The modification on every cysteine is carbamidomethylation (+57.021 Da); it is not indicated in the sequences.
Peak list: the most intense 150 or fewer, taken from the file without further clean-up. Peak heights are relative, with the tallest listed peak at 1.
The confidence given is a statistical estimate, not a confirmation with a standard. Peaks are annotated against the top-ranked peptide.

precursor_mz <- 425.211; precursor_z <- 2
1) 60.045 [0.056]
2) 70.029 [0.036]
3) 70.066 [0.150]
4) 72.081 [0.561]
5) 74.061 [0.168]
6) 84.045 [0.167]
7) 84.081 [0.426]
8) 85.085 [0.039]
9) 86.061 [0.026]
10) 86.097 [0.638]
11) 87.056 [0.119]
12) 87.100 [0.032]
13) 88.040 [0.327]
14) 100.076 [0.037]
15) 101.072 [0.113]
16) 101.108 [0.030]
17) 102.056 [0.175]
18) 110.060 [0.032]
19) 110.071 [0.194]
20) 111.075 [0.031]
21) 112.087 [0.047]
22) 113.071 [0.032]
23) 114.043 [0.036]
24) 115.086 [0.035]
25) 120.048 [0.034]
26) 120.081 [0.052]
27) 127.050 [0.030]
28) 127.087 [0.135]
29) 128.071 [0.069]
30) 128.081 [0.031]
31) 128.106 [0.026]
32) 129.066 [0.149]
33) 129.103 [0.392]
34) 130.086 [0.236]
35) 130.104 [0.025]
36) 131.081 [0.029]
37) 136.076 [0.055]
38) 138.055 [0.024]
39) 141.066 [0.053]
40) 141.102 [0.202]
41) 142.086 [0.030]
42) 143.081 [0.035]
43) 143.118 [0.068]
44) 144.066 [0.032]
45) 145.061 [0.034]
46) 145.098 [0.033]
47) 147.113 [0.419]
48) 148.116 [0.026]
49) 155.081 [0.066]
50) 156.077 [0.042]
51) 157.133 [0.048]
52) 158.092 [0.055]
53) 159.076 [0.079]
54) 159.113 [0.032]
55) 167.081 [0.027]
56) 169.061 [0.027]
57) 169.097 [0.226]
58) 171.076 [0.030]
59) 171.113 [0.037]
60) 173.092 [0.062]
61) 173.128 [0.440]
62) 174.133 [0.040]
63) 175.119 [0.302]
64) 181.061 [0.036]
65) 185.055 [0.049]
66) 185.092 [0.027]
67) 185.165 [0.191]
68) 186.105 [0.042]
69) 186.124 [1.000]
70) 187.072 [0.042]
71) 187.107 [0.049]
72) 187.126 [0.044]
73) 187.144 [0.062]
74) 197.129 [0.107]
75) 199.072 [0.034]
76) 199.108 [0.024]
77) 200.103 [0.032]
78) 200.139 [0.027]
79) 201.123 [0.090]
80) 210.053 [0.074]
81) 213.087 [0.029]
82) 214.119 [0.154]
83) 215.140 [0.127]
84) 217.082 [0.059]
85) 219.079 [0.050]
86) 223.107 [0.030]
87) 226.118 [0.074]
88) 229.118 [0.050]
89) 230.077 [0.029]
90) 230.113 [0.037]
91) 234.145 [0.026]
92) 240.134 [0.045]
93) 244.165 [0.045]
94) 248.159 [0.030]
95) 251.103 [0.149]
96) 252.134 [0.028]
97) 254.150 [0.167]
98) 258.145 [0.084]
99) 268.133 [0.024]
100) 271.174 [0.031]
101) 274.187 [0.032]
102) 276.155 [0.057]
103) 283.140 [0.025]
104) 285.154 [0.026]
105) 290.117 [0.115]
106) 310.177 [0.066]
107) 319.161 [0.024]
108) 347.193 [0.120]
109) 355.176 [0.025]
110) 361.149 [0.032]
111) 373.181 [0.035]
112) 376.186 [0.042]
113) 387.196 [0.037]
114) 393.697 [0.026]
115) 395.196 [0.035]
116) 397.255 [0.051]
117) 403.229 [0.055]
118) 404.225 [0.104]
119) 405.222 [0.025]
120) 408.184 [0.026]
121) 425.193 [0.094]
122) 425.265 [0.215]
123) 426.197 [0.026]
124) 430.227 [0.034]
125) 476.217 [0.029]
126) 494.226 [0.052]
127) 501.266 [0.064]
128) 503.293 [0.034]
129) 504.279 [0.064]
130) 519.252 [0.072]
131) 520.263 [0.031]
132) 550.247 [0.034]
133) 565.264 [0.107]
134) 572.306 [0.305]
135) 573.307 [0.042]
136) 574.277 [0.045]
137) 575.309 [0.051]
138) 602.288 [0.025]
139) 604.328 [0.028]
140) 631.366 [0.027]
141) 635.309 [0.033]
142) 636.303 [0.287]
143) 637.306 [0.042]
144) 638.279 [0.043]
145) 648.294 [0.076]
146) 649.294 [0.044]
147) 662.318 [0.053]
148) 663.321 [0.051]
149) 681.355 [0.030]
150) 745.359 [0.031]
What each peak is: 147.11 is y1, 276.16 is y2, 347.19 is y3, 494.23 is y4, 565.26 is y5, 283.14 is y5²⁺, 636.30 is y6, 214.12 is b2, 285.15 is b3, 129.10 is y1-H2O, 130.09 is y1-NH3, 258.15 is y2-H2O, 430.23 is y4-CH4SO, 476.22 is y4-H2O, 501.27 is y5-CH4SO, 572.31 is y6-CH4SO, 268.13 is b3-NH3, 87.06 is a1, 186.12 is a2, 290.12 is AAM[Oxidation] internal, 72.08 is imm V, 84.05 is imm E-H2O, 84.08 is imm K-NH3, 101.11 is imm K, 102.06 is imm E, 85.09 is imm K-NH3 iso1, 130.10 is y1-H2O iso1, 148.12 is y1 iso1, 187.13 is a2 iso1, 573.31 is y6-CH4SO iso1, 637.31 is y6 iso1
Best match: NVAAM[Oxidation]AEK - 0.99
PTMs: oxidation on M5
Calculated mass: 848.4062 Da
Matched intensity: 39%
Bond coverage: 6 of 7
Protein: SWI/SNF complex subunit SMARCC2 (swsn-1, H8ESF3)
Location: 388-395
Species: Caenorhabditis elegans
Measured neutral mass: 848.407 Da

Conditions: Organisms in this study: Caenorhabditis elegans and Homo sapiens. The protease here was trypsin. Run on Q Exactive HF, fragmented with HCD.